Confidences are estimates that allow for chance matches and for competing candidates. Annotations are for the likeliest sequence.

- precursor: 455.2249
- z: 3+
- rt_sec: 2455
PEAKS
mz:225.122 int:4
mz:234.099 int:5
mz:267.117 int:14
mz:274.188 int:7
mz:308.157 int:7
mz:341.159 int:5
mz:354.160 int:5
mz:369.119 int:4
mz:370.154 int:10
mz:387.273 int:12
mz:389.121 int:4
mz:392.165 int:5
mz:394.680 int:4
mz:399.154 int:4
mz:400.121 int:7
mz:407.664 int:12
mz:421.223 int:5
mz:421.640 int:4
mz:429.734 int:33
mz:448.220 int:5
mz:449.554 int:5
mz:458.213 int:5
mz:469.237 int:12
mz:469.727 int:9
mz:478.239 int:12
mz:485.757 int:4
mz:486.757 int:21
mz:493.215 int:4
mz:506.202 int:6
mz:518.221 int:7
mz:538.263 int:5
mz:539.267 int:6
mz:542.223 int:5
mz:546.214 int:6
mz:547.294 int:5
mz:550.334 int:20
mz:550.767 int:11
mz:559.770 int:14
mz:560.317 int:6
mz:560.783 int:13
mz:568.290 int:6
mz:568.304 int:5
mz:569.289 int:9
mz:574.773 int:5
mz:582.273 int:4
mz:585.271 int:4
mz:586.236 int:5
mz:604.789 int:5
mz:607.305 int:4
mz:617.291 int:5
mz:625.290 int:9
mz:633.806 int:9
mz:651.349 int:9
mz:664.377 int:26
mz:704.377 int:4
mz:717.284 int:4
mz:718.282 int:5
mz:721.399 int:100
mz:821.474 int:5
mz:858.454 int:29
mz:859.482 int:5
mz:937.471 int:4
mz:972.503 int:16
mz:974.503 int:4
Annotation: 274.188 -> y2 +VR, 387.273 -> y3 +L, 550.334 -> y4 +Y, 664.377 -> y5 +N, 721.399 -> y6 +G, 858.454 -> y7 +H, 429.734 -> y7^2, 972.503 -> y8 +N, 486.757 -> y8^2, 568.290 -> y9^2 +Y, 633.806 -> y10^2 +M, 392.165 -> b3 +PMY, 506.202 -> b4 +N, 407.664 -> b7^2 +HGN, 704.377 -> y6-NH3, 421.223 -> y7-NH3^2, 478.239 -> y8-NH3^2, 559.770 -> y9-NH3^2, 625.290 -> y10-NH3^2, 399.154 -> b7-NH3^2, 449.554 -> p-NH3^3, 448.220 -> int. GNYL, 546.214 -> int. MYNH
What it could be:
1. PMYNHGNYLVR [99%]
Theoretical neutral mass: 1362.6503 Da | Precursor mass error: +1.9 ppm | Cleavage: one end was not made by the enzyme

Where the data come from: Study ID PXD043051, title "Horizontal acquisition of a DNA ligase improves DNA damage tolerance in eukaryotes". Source species: Adineta vaga. Sample conditions: material: whole animal soluble protein extract. The digestion used trypsin. The peptides were measured on timsTOF Pro.